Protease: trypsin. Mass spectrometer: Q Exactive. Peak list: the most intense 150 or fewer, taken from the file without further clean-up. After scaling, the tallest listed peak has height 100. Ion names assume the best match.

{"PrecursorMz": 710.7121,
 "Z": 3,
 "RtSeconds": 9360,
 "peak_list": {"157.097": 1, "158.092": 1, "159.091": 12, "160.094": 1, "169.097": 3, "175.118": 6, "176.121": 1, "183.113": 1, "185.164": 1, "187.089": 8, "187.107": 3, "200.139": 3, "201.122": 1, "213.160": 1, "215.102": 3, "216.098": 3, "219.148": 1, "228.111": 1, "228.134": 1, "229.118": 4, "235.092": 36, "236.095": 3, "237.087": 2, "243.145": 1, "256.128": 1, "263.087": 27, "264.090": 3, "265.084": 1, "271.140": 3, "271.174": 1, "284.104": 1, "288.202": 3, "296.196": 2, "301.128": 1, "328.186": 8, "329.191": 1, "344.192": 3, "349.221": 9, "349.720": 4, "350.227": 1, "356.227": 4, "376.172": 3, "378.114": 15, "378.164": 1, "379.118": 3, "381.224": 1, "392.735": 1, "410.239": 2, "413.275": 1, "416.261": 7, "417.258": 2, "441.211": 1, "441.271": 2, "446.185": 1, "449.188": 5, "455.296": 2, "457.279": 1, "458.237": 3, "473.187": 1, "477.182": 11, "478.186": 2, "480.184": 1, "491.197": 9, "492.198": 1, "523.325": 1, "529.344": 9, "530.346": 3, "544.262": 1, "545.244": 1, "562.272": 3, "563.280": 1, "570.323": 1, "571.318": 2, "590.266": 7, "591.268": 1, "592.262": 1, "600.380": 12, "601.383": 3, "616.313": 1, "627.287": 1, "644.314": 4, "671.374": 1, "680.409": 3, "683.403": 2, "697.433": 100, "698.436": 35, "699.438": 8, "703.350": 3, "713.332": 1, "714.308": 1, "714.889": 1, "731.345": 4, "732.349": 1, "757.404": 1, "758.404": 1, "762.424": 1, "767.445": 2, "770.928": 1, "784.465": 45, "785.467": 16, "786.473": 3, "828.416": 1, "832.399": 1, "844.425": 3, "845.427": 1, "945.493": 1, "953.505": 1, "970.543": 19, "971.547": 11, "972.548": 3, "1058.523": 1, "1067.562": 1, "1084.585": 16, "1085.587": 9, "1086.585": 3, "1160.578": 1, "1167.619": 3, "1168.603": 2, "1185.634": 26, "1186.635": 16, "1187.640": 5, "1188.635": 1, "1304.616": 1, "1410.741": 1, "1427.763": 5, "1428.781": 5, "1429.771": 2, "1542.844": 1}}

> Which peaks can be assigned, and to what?
175.118  y1
288.202  y2
416.261  y3
529.344  y4
600.380  y5
697.433  y6
349.221  y6²⁺
784.465  y7
392.735  y7²⁺
970.543  y8
1084.585  y9
1185.634  y10
1427.763  y11
770.928  y12²⁺
263.087  b2
376.172  b3
491.197  b4
590.266  b5
703.350  b6
945.493  b7
1160.578  b9
158.092  y1-NH3
271.174  y2-NH3
680.409  y6-NH3
767.445  y7-NH3
1067.562  y9-NH3
1167.619  y10-H2O
1168.603  y10-NH3
1410.741  y11-NH3
762.424  y12-NH3²⁺
473.187  b4-H2O
235.092  a2
562.272  a5
169.097  PA internal
185.164  VL-CO internal
187.107  DV-CO internal
201.122  LD-CO internal
213.160  VL internal
215.102  DV internal
216.098  TN internal
229.118  LD internal
256.128  SPA internal
301.128  NW internal
328.186  LDV internal
344.192  K[GG]T internal
356.227  LK[GG] internal
378.114  C[Methylthio]LD internal
410.239  PALQ internal
441.271  LDVL internal
455.296  VLK[GG] internal
457.279  LK[GG]T internal
458.237  K[GG]TN internal
477.182  C[Methylthio]LDV internal
523.325  PALQI internal
570.323  DVLK[GG] internal
571.318  LK[GG]TN internal
644.314  K[GG]TNW internal
159.091  immonium W
160.094  immonium W isotope
176.121  y1 isotope
236.095  a2 isotope
264.090  b2 isotope
329.191  LDV internal isotope
349.720  y6²⁺ isotope
379.118  C[Methylthio]LD internal isotope
478.186  C[Methylthio]LDV internal isotope
492.198  b4 isotope
530.346  y4 isotope
563.280  a5 isotope
591.268  b5 isotope
601.383  y5 isotope
698.436  y6 isotope
699.438  y6 2nd isotope
785.467  y7 isotope
786.473  y7 2nd isotope
971.547  y8 isotope
972.548  y8 2nd isotope
1085.587  y9 isotope
1086.585  y9 2nd isotope
1186.635  y10 isotope
1187.640  y10 2nd isotope
1188.635  y10 3rd isotope

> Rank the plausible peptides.
IC[Methylthio]LDVLK[GG]TNWSPALQIR, 90%

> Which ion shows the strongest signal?
The peak at m/z 697.433 belongs to y6, i.e. the last 6 residues (PALQIR), charge 1+.

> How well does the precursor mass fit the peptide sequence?
Theoretical m/z = 710.7115, thus error = +0.9 ppm.

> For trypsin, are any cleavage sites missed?
Zero.